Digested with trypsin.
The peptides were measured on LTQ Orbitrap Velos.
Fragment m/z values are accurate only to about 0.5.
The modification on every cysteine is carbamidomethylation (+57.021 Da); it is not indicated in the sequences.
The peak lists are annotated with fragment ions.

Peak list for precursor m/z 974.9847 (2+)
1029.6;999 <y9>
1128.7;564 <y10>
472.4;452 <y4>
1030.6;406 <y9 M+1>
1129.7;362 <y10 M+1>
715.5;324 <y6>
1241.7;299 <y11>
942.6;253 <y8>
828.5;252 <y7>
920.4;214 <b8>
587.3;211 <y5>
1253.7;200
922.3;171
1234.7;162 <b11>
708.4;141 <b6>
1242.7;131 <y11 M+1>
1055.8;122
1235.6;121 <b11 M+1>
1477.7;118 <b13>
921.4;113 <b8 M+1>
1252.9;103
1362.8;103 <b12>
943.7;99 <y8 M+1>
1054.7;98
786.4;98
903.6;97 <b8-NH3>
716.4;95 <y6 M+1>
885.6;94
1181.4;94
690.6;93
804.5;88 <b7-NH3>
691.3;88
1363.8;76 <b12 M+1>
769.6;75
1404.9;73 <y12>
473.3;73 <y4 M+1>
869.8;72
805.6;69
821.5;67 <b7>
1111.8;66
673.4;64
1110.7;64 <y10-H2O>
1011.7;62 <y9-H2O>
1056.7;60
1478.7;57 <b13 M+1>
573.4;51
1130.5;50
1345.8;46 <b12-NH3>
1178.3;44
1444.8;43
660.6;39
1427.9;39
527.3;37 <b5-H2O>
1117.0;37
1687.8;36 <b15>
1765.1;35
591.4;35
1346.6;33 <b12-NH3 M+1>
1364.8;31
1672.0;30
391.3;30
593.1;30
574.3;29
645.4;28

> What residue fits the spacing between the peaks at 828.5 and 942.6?
Spacing 114.1 -> asparagine (N), residue mass 114.0.

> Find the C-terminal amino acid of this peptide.
Residue: arginine (R).

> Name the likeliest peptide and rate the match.
DDLSNYIVSNIQDPISR (99%)

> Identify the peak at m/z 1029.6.
m/z 1029.6 represents y9, namely the last 9 residues (SNIQDPISR), charge 1+.

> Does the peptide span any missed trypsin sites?
No missed sites.